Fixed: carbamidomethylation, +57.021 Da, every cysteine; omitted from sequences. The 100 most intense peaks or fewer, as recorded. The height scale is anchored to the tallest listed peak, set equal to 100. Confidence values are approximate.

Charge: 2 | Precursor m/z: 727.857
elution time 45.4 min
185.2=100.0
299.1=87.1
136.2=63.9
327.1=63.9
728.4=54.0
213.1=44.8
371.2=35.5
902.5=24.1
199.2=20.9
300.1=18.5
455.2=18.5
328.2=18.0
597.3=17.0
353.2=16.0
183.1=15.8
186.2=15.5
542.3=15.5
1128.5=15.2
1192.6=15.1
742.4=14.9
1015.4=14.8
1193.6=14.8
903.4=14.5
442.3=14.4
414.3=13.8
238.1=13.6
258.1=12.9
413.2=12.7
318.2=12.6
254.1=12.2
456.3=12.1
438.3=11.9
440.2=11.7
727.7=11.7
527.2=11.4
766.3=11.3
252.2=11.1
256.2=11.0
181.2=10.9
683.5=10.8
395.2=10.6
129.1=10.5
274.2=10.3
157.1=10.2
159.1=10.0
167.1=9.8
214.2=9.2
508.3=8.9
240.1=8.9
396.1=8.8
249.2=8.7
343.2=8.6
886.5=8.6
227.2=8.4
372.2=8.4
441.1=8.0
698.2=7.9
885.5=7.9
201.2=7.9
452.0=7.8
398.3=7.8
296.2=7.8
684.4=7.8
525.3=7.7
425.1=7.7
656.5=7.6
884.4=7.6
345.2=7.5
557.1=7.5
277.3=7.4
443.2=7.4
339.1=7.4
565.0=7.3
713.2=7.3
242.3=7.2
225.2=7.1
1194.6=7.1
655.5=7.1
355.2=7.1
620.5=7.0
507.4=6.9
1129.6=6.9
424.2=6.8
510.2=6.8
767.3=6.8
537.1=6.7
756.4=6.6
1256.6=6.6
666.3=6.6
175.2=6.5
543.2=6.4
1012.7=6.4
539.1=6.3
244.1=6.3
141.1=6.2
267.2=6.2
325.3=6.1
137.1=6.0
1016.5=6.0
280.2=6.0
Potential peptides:
* YYLICSLSHNGK: secure, 99%
Monoisotopic mass: 1453.7024 Da
Explained intensity: 27%
Bond coverage: 8 of 11
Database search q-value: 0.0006
Protein: Phosphatidylinositol 4-phosphate 3-kinase C2 domain-containing subunit alpha (PIK3C2A, O00443)
Position in protein: 707-718
Precursor neutral mass: 1453.699 Da
Order taken from the database: N10-K12
Matched peaks: 129.1 is y1-H2O, 299.1 is a2, 318.2 is y3, 327.1 is b2, 438.3 is y4-NH3, 440.2 is b3, 455.2 is y4, 508.3 is y9(2+), 542.3 is y5, 543.2 is y5 M+1, 565.0 is y10(2+), 655.5 is y6, 713.2 is b5, 742.4 is y7, 884.4 is y8-H2O, 902.5 is y8, 903.4 is y8 M+1, 1015.4 is y9, 1016.5 is y9 M+1, 1128.5 is y10, 1129.6 is y10 M+1

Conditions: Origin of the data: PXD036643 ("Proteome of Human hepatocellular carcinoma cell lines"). The origin of the sample is Homo sapiens. Recorded for this sample: run type: fraction series; strain: HCCLM3; material: cultured cells; health: hepatocellular carcinoma; medium: DMEM with 10% fetal bovine serum; extract: whole-cell lysate tryptic peptides, high-pH reversed-phase fractionated; fraction: 6. The proteins underwent trypsin digestion. The mass spectrometer used was Q Exactive HF, with HCD as the fragmentation method. Low-resolution MS/MS; allow 0.5 m/z on fragment masses.